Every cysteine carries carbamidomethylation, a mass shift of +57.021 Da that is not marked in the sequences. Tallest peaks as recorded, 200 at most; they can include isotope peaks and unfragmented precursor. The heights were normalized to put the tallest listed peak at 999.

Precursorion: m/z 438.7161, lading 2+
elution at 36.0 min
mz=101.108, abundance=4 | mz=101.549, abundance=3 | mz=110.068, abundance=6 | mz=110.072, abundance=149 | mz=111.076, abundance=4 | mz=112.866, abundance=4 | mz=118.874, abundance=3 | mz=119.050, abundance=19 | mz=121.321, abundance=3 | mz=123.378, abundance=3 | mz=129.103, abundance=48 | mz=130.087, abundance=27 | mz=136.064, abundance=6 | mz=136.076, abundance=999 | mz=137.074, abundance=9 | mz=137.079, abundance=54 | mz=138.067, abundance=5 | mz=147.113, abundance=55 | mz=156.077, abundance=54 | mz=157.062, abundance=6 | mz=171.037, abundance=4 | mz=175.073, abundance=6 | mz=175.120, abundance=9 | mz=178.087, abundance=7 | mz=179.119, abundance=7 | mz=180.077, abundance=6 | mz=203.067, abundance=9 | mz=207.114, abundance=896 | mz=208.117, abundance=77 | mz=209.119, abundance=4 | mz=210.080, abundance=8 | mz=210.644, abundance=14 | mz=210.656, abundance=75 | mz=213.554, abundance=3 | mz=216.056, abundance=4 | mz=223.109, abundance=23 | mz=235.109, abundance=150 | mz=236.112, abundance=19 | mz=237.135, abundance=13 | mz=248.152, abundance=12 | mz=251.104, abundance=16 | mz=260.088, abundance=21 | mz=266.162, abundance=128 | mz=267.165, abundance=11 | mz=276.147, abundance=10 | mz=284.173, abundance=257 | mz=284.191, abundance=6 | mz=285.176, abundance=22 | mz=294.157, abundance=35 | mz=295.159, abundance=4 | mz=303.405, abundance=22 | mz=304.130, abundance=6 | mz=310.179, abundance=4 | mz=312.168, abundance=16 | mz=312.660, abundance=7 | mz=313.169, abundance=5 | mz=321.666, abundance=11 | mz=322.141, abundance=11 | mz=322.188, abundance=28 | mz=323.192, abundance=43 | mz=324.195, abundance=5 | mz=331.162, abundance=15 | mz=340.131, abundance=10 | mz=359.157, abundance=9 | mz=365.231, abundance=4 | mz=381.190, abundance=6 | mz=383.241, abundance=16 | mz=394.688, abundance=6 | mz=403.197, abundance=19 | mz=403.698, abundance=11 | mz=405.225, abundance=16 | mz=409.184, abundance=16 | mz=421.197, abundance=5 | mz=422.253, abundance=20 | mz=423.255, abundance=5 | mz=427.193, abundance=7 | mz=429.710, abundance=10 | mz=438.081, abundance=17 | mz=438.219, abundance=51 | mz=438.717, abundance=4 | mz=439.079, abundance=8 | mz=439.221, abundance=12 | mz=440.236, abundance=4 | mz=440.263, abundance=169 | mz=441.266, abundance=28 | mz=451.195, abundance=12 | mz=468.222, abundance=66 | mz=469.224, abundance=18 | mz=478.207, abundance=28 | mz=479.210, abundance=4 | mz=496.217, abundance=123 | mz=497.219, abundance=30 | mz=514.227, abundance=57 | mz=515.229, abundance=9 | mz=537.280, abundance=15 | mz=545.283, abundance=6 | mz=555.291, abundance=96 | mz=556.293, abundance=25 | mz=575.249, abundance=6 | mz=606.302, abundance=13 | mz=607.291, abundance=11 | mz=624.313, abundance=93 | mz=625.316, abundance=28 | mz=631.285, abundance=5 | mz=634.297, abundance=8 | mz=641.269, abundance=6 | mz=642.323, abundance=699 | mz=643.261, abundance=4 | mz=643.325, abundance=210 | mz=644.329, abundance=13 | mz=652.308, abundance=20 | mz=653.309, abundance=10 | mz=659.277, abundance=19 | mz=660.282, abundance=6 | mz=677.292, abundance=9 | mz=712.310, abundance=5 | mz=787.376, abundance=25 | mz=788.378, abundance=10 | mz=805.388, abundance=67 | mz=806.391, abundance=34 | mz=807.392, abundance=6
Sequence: AYSDGVHK
Reliability: 0.99
Observed mass: 875.418 Da
Assignments: 136.076: Y immonium; 207.114: a2; 642.323: y6; 284.173: y2; 643.325: y6 13C; 235.109: b2; 110.072: H immonium; 266.162: y2-H2O; 555.291: y5; 624.313: y6-H2O; 208.117: a2 13C; 805.388: y7; 147.113: y1; 137.079: Y immonium 13C; 129.103: y1-H2O; 294.157: internal-GVH; 806.391: y7 13C; 625.316: y6-H2O 13C; 130.087: y1-NH3; 787.376: y7-H2O; 556.293: y5 13C; 223.109: internal-YS-CO; 285.176: y2 13C; 260.088: internal-SDG; 422.253: y4-H2O; 236.112: b2 13C; 403.197: y7++; 409.184: internal-DGVH; 383.241: y3; 251.104: internal-YS; 537.280: y5-H2O; 644.329: y6 13C2; 237.135: internal-VH; 321.666: y6++; 322.141: b3; 403.698: y7++ 13C; 267.165: y2-H2O 13C; 429.710: precursor-H2O++; 788.378: y7-H2O 13C; 359.157: internal-SDGV; 203.067: internal-SD; 312.660: y6-H2O++; 807.392: y7 13C2; 304.130: b3-H2O; 575.249: b6-H2O; 175.073: internal-SD-CO; 394.688: y7-NH3++; 712.310: b7-H2O; 423.255: y4-H2O 13C; 101.108: K immonium; 438.717: precursor++; 365.231: y3-H2O; 111.076: H immonium 13C; 295.159: internal-GVH 13C; 209.119: a2 13C2

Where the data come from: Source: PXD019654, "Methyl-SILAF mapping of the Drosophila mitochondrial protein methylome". The sample comes from Drosophila melanogaster. Digestion of the proteins employed trypsin. Fragmentation method: HCD.